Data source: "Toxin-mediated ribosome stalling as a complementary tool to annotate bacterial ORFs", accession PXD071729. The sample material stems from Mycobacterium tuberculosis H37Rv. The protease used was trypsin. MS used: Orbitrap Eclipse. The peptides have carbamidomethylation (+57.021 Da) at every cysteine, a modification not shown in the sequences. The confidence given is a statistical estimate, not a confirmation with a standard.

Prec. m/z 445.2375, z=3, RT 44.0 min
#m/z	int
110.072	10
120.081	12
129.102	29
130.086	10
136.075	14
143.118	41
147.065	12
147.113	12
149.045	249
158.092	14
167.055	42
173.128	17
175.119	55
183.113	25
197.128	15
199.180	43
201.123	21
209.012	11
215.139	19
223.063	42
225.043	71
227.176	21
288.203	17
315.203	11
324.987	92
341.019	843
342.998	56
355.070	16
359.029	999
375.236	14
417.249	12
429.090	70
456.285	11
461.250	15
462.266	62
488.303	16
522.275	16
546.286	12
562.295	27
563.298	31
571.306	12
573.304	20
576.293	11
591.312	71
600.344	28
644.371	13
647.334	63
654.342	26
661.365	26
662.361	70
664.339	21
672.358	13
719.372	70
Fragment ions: 175.119 -> y1 +R, 288.203 -> y2 +L, 375.236 -> y3 +S, 462.266 -> y4 +S, 591.312 -> y5 +E, 456.285 -> b4, 571.306 -> b5 +D, 672.358 -> b6 +T, 158.092 -> y1-NH3, 573.304 -> y5-H2O, 654.342 -> b6-H2O
Likeliest peptide: KVLDDTAESSLR - 90%
Formula: C55H96N16O22 | Theoretical neutral mass: 1332.6885 Da | Explained intensity: 9% | Bonds covered: 8 of 11 | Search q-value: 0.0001 | Neutral mass: 1332.691 Da | Residues whose order the peaks leave open: K1-D4